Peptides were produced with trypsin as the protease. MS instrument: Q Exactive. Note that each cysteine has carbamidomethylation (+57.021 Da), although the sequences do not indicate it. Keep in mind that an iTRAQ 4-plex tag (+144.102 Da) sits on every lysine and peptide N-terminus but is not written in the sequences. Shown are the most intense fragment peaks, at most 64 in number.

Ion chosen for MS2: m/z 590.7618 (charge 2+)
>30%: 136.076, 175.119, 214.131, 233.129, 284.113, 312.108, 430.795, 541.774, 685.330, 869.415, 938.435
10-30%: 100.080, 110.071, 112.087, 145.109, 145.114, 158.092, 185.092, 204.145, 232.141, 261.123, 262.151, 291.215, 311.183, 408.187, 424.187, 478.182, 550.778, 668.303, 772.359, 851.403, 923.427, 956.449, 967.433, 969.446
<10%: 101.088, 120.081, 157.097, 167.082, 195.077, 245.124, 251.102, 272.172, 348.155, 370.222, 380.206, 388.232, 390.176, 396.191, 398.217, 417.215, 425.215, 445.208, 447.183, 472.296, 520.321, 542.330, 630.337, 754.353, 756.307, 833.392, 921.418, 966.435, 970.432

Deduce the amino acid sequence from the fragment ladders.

Precursor m/z 590.7618 at 2+ works out to 1179.509 Da neutral mass.

y ions, from the C-terminus, starting at water plus a proton (19.018):
y1 175.119: +156.101 = R
y2 262.151: +87.032 = S
y3 425.215: +163.064 = Y
y5 685.330: +260.115 = perhaps L/I + M(+15.99), or P + Y (order unknown)
y6 772.359: +87.029 = S
y7 869.415: +97.056 = P
Gap between the last y ion and the whole peptide (MH+): 311.10 = S(+79.97) with the terminal +144.10

The b ions, taken from the N-terminus, build up from a proton (1.007):
b1 312.108: +311.101 = S(+79.97) with the terminal +144.10
b ion 756.307: +444.199 = a gap that this step does not resolve
Subtracting water and the last b ion from MH+: 406.20 = a gap that this step does not resolve

Partial sequence: S(+79.97)PS{260.115}YSR.

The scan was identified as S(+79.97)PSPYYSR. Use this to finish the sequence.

260.115 = PY (calculated 260.116)
Peptide mass: 1179.508 Da (calculated).

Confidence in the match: 0.99
Identified fragments: {"112.087": "imm(R-NH3)", "136.076": "imm(Y)", "145.109": "whole tag", "157.097": "PS-CO internal", "158.092": "y1-NH3", "167.082": "PS-H2O internal", "175.119": "y1", "185.092": "PS internal", "233.129": "PY-CO internal", "245.124": "y2-NH3", "251.102": "YS internal", "261.123": "PY internal", "262.151": "y2", "284.113": "a1", "311.183": "b2-H3PO4", "312.108": "b1", "348.155": "SPY internal", "398.217": "b3-H3PO4", "408.187": "y3-NH3", "424.187": "PYY internal", "425.215": "y3", "445.208": "PSPY internal", "478.182": "b3-H2O", "541.774": "precursor-H3PO4++", "668.303": "y5-NH3", "685.330": "y5", "754.353": "y6-H2O", "756.307": "b5", "772.359": "y6", "851.403": "y7-H2O", "869.415": "y7"}